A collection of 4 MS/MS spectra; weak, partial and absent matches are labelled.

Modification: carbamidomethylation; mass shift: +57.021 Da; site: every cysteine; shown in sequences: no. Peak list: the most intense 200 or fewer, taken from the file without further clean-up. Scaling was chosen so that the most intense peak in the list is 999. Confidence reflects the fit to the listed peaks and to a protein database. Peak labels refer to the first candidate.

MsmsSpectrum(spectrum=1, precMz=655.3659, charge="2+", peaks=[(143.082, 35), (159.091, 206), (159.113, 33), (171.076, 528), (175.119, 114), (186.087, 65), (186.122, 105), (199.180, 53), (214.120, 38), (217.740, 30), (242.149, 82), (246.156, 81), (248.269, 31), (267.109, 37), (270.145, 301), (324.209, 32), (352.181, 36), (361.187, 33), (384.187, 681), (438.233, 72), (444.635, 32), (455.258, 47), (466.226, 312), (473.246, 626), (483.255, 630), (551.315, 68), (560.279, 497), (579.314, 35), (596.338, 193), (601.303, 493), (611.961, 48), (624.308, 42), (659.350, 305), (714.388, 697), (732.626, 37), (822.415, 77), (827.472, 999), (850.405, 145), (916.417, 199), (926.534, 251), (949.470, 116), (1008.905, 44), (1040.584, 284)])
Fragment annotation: 143.08 -> a2 | 171.08 -> b2 | 175.12 -> y1 | 186.12 -> internal VN-CO | 214.12 -> internal VN | 242.15 -> a3 | 270.15 -> b3 | 384.19 -> b4 | 455.26 -> y8-NH3(2+) | 466.23 -> b5-NH3 | 473.25 -> y4 | 483.26 -> b5 | 579.31 -> b6-NH3 | 596.34 -> b6 | 601.30 -> y5 | 714.39 -> y6 | 827.47 -> y7 | 926.53 -> y8 | 1040.58 -> y9
Best match: (+26.02)-SGVNVLIQPSNR
Confidence: 0.75

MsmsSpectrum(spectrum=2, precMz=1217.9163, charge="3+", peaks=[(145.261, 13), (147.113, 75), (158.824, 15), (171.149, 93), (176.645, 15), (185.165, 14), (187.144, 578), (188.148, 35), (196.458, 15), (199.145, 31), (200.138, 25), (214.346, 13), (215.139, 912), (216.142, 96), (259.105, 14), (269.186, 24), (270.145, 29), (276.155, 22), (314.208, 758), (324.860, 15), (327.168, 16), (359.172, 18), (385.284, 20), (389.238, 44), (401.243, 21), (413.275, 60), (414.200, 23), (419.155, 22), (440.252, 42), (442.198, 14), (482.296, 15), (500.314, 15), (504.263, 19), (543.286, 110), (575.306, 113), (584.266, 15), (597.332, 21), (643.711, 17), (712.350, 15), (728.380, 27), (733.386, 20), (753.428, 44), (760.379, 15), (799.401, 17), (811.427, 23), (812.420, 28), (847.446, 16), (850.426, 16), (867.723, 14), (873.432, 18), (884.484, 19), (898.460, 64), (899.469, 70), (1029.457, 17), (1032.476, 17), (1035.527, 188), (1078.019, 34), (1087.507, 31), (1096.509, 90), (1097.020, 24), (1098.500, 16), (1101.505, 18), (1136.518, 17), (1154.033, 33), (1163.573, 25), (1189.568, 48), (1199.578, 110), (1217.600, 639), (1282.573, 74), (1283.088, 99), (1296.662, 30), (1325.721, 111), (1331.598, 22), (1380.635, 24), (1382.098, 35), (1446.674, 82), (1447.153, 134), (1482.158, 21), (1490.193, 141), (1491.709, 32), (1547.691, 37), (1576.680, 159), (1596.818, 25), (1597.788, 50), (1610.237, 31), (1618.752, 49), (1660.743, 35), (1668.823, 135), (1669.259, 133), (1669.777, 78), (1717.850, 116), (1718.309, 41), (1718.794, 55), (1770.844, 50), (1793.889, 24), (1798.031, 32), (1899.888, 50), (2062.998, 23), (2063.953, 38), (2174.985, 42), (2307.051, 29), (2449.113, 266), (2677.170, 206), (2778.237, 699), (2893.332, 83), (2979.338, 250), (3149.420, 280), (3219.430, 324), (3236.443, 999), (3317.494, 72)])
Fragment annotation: 147.11 -> y1 | 171.15 -> internal VV-CO | 187.14 -> a2 | 188.15 -> a2 isotope | 199.15 -> internal VV | 215.14 -> b2 | 216.14 -> b2 isotope | 259.11 -> internal SGN | 276.16 -> y2 | 314.21 -> b3 | 389.24 -> y3 | 413.28 -> b4 | 482.30 -> b5-H2O | 500.31 -> b5 | 504.26 -> y4 | 575.31 -> y5 | 811.43 -> y7 | 898.46 -> y8 | 899.47 -> y8 isotope | 1035.53 -> y9 | 1087.51 -> y18-NH3(2+) | 1380.64 -> y24-H2O(2+) | 1610.24 -> y29-NH3(2+) | 1618.75 -> y29(2+) | 1770.84 -> y15 | 1899.89 -> y16 | 2677.17 -> y23 | 2778.24 -> y24 | 3149.42 -> y28 | 3219.43 -> y29-NH3 | 3236.44 -> y29 | 3317.49 -> y30-H2O
Best match: TIVVSGNSLTNDAADQYESMEQFIHSHVADIEK with an M+3 precursor
Confidence: 0.70
Next best: TIVVSGNSLTNDAADQ(+0.98)YESMEQFIHSHVADIEK with an M+2 precursor (prob. 0.25)

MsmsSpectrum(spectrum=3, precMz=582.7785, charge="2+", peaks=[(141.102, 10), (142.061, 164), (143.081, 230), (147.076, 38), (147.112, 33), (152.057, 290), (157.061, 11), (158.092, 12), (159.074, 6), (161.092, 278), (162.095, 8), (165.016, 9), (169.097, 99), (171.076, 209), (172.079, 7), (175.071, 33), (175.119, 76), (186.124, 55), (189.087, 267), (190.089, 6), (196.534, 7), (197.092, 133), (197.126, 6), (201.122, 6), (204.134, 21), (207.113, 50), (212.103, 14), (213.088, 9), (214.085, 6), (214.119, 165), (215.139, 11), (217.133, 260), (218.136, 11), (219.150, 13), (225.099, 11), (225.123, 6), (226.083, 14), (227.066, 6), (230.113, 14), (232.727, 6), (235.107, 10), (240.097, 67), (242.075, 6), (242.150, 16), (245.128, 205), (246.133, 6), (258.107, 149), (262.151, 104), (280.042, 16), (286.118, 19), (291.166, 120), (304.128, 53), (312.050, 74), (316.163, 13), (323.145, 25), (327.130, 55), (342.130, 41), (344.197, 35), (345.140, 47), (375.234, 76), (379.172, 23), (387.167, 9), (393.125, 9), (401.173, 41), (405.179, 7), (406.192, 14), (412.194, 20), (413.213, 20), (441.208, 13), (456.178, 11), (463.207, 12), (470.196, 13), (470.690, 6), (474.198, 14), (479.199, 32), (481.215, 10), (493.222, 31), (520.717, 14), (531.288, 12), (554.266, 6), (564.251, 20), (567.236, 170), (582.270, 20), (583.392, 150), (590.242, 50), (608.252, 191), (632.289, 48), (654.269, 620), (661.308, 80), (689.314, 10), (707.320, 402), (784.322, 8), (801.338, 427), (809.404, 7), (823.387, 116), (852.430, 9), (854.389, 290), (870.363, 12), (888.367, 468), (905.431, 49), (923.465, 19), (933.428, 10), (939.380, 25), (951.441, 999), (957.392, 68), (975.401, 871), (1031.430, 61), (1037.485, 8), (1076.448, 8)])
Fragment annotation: 147.11 -> y1 | 186.12 -> a2 | 197.09 -> b2-NH3 | 204.13 -> y2 | 214.12 -> b2 | 291.17 -> y3 | 344.20 -> internal PFV | 406.19 -> y4 | 441.21 -> b4-NH3 | 493.22 -> y5 | 590.24 -> y6-H2O | 608.25 -> y6 | 689.31 -> y7-H2O | 707.32 -> y7 | 854.39 -> y8 | 933.43 -> y9-H2O | 951.44 -> y9
Best match: VNPFVS(+27.99)SDSGK
Confidence: 0.80
Next best: VNPFVSS(+27.99)DSGK (prob. 0.05)

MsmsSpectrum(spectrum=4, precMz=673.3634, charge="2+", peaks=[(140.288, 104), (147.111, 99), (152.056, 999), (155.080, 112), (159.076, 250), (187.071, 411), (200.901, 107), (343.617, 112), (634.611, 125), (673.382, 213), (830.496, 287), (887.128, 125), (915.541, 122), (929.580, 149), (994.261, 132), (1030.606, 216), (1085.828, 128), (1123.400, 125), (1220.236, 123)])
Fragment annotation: 147.11 -> y1 | 159.08 -> a2 | 187.07 -> b2 | 830.50 -> y7 | 929.58 -> y8 | 1030.61 -> y9
Best match: DAETVTQ(+0.98)LQVLK
Confidence: 0.45
Next best: DAETVTQLQ(+0.98)VLK (prob. 0.45)

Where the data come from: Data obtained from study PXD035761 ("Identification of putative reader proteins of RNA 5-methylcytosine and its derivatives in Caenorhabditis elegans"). The sample is from Caenorhabditis elegans. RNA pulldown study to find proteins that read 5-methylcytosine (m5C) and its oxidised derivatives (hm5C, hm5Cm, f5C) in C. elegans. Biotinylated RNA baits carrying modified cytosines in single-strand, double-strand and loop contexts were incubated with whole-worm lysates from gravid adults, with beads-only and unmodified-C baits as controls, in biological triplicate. Digestion was done with trypsin. The experiment used Q Exactive as its mass spectrometer. Processing: isotope clusters collapsed and converted to charge 1; other peaks left as measured.